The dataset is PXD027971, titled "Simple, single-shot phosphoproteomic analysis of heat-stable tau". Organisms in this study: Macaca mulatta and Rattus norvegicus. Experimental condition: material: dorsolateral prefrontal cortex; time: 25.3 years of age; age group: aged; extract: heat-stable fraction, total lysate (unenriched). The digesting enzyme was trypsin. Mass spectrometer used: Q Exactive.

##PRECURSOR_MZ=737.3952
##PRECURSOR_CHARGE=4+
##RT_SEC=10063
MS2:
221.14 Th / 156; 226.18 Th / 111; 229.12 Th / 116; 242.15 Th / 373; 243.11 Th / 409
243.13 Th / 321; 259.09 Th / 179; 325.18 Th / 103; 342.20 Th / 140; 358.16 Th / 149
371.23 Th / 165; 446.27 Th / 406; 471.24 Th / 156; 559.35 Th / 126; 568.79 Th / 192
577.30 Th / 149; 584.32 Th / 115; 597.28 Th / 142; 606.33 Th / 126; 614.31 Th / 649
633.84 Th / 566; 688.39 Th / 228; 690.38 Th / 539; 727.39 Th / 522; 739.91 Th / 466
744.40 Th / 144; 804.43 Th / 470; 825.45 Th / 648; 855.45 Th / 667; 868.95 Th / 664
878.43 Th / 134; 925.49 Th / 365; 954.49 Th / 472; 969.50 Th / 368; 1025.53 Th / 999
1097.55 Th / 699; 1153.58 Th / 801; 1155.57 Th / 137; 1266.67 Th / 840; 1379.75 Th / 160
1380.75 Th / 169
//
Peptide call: KLEDQLQGGQLEEVILQAEHELSLAR (confident, 99%)
PTMs: none | Calculated monoisotopic mass: 2945.5458 Da | Error: +2.0 ppm | Backbone bonds with an ion: 18 of 25 | Source protein: NADH dehydrogenase [ubiquinone] 1 alpha subcomplex subunit 5 (NDUFA5, I0FJB7) | Location: 67-92 | Taxon: Macaca mulatta | Neutral mass: 2945.552 Da | Stretches of unproven order: K1-E3, D4-Q5, S23-R26
Assigned peaks:
| m/z | ion |
|---|---|
| 229.12 | internal EV |
| 242.15 | internal QL |
| 243.11 | internal QGG |
| 243.13 | internal LE |
| 259.09 | internal EE |
| 342.20 | internal EVI |
| 358.16 | internal LED |
| 371.23 | b(3) |
| 446.27 | y(4) |
| 471.24 | internal LEEV |
| 559.35 | y(5) |
| 568.79 | y(10)-NH3^2 |
| 577.30 | y(10)^2 |
| 597.28 | b(5)-NH3 |
| 614.31 | b(5) |
| 633.84 | y(11)^2 |
| 688.39 | y(6) |
| 690.38 | y(12)^2 |
| 727.39 | b(6) |
| 739.91 | y(13)^2 |
| 804.43 | y(14)^2 |
| 825.45 | y(7) |
| 855.45 | b(7) |
| 868.95 | y(15)^2 |
| 925.49 | y(16)^2 |
| 954.49 | y(8) |
| 969.50 | b(9) |
| 1025.53 | y(9) |
| 1097.55 | b(10) |
| 1153.58 | y(10) |
| 1266.67 | y(11) |
| 1379.75 | y(12) |
| 1380.75 | y(12)+i |